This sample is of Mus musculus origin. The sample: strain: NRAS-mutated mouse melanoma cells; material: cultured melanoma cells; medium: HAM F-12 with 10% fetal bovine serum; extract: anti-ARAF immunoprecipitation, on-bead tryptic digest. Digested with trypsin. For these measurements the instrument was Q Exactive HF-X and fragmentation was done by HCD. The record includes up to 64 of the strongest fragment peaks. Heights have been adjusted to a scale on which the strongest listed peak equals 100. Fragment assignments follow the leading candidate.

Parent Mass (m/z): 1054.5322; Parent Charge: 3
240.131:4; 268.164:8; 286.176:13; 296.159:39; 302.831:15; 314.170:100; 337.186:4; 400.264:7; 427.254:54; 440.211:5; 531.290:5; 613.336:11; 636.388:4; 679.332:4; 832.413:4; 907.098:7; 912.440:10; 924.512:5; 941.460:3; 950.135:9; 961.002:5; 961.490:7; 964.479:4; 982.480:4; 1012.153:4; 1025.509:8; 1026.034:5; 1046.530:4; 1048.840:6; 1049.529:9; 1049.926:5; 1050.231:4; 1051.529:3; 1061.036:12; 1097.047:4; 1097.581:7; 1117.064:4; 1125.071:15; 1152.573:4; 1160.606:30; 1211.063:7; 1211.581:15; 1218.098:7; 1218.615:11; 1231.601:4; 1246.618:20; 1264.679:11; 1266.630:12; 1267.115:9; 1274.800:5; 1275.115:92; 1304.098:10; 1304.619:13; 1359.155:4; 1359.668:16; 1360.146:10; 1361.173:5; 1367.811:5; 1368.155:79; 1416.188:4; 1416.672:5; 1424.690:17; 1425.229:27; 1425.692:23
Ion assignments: y3 +PRK 400.264 | y5 +VH 636.388 | y16 2+ 961.002 | y17 2+ +E 1025.509 | y18 2+ +A 1061.036 | y20 2+ +GA 1125.071 | y21 2+ +A 1160.606 | y22 2+ +D 1218.098 | y23 2+ +G 1246.618 | y24 2+ +G 1275.115 | y25 2+ +W 1368.155 | y26 2+ +L 1424.690 | y26 3+ 950.135 | b3 +(+42.01)-ASL 314.170 | b4 +L 427.254 | b5 +W 613.336 | b19 2+ 964.479 | y24-NH3 2+ 1266.630 | y25-H2O 2+ 1359.155 | y25-NH3 2+ 1359.668 | y26-NH3 2+ 1416.188 | b3-H2O 296.159 | b18-NH3 2+ 912.440 | b25-H2O 2+ 1304.098 | b25-NH3 2+ 1304.619 | a3 286.176 | precursor-NH3 3+ 1048.840
What it could be:
* (+42.01)-ASLLWGGDAGAAESERLNSHFSNLVHPRK (fairly high)
Mods: acetylation on the N-terminus
Monoisotopic mass: 3160.5802 Da
Explained intensity: 69%
Cleavages seen: 13 of 28
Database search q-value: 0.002
From protein: ATP-dependent RNA helicase DDX25 (Ddx25, Q9QY15)
Residues: 2-30
Precursor neutral mass: 3160.575 Da
Stretches of unproven order: A1-L3, G10-A11, S14-S19, H20-L24, V25-H26, P27-K29